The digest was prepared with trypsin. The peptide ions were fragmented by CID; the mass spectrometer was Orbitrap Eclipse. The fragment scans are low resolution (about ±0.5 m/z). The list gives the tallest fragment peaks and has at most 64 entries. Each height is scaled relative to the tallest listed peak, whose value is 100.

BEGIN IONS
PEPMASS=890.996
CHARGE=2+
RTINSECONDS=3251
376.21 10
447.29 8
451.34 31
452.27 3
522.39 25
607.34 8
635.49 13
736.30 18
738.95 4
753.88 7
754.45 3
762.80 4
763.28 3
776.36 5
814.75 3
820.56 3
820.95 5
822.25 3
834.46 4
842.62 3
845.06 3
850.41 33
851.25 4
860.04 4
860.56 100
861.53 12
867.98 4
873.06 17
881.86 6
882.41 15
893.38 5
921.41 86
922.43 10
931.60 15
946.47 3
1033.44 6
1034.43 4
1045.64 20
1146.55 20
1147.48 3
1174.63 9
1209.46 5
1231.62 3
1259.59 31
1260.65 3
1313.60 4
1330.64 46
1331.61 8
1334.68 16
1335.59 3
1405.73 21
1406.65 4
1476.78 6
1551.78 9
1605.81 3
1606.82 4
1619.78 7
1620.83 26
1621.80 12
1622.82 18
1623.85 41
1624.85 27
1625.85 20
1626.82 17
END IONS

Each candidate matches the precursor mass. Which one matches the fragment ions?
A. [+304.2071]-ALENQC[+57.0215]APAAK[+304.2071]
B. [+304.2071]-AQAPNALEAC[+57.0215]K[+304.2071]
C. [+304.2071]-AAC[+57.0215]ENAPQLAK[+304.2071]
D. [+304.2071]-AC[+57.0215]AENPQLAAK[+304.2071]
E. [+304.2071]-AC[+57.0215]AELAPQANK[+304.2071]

[+304.2071]-AAC[+57.0215]ENAPQLAK[+304.2071], listed as C. Tally of matched b and y ions: 8 for A, 4 for B, 19 for C, 13 for D and 9 for E.

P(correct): 0.99
Peaks accounted for:
b1	376.21
b2	447.29
y1	451.34
y1 iso1	452.27
y2	522.39
b3	607.34
y3	635.49
b4	736.30
y5-H2O	842.62
b5	850.41
b5 iso1	851.25
y5	860.56
y5 iso1	861.53
a6	893.38
b6	921.41
b6 iso1	922.43
y6	931.60
y7	1045.64
b8	1146.55
b8 iso1	1147.48
y8	1174.63
a9	1231.62
b9	1259.59
b9 iso1	1260.65
b10-NH3	1313.60
b10	1330.64
b10 iso1	1331.61
y9	1334.68
y9 iso1	1335.59
y10	1405.73
y10 iso1	1406.65